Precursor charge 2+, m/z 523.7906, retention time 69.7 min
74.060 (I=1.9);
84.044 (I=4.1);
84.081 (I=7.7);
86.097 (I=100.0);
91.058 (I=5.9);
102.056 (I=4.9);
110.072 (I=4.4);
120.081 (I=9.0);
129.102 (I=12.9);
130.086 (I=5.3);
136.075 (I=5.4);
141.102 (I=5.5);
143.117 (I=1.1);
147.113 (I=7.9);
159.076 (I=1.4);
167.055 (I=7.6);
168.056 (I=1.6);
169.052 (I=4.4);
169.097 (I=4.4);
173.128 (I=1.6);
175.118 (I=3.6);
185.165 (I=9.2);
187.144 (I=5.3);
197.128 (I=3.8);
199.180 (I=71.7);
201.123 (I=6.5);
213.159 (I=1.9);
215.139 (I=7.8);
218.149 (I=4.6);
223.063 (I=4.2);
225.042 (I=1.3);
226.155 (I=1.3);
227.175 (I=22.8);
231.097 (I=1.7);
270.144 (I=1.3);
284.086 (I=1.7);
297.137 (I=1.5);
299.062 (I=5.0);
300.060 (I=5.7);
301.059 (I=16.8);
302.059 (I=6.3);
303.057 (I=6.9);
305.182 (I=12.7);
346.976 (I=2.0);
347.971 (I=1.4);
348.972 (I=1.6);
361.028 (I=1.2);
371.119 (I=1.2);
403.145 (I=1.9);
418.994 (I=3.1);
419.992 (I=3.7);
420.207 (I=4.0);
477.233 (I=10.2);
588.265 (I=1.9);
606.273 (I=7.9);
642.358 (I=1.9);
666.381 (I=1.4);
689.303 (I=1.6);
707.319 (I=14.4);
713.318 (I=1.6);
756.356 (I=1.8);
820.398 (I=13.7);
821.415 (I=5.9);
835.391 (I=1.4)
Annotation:
147.113	y(1)
218.149	y(2)
305.182	y(3)
420.207	y(4)
477.233	y(5)
606.273	y(6)
707.319	y(7)
820.398	y(8)
227.175	b(2)
129.102	y(1)-H2O
130.086	y(1)-NH3
201.123	y(2)-NH3
588.265	y(6)-H2O
689.303	y(7)-H2O
199.180	a(2)
159.076	internal SA
187.144	internal LT-CO
197.128	internal LT-H2O
215.139	internal LT
231.097	internal TE
403.145	internal TEGD
74.060	immonium T
84.044	immonium E-H2O
84.081	immonium K-NH3
86.097	immonium L/I
102.056	immonium E
Candidates, best first:
  LILTEGDSAK [99%]
PTMs: none | Elemental formula: C45H79N11O17 | Precursor error: +1.1 ppm | Observed mass: 1045.567 Da | Residues whose order the peaks leave open: none

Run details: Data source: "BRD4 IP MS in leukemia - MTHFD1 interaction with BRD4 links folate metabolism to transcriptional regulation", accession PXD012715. In terms of species, the sample is from Homo sapiens. The sample: material: nuclear extract of leukemia cells; treatment: anti-BRD4 pull-down; extract: BRD4 immunopurification, on-bead digest. Digested with trypsin. Fragmentation by HCD; spectra measured on Q Exactive.